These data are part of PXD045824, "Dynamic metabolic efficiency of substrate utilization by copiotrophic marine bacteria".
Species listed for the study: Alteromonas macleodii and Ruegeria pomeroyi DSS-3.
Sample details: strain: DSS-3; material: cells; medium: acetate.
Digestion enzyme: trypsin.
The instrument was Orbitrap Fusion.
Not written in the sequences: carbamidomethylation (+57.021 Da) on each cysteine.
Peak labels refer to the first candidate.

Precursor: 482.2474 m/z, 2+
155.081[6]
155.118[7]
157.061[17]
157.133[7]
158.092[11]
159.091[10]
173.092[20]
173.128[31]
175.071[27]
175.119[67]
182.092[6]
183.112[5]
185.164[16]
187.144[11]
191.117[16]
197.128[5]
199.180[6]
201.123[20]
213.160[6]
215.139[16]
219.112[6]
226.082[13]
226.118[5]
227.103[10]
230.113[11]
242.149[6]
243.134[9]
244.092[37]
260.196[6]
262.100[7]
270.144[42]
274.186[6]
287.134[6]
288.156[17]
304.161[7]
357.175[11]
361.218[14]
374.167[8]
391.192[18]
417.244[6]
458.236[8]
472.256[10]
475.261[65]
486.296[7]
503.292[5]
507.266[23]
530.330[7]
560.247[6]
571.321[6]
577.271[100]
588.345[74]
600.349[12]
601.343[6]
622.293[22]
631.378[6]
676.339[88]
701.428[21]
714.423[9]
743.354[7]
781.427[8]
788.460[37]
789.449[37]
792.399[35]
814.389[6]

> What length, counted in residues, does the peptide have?
Residue count: 8.

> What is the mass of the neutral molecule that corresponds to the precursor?
From (m/z − 1.00728) × 2 we get 962.480 Da.

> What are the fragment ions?
157.061 -> b2-H2O | 158.092 -> y1-NH3 | 159.091 -> Imm-W | 175.071 -> b2 | 175.119 -> y1 | 270.144 -> b3-H2O | 287.134 -> y2-NH3 | 288.156 -> b3 | 304.161 -> y2 | 374.167 -> y3-NH3 | 391.192 -> y3 | 560.247 -> y4-NH3 | 577.271 -> y4 | 676.339 -> y5

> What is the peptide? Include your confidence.
SSIVWSER, probability 99%
Likely co-fragmented peptide: SSSLLNSVR/2 at m/z 481.77, with 274.186 -> y2 | 361.218 -> y3 | 475.261 -> y4 | 588.345 -> y5 | 701.428 -> y6 | 788.460 -> y7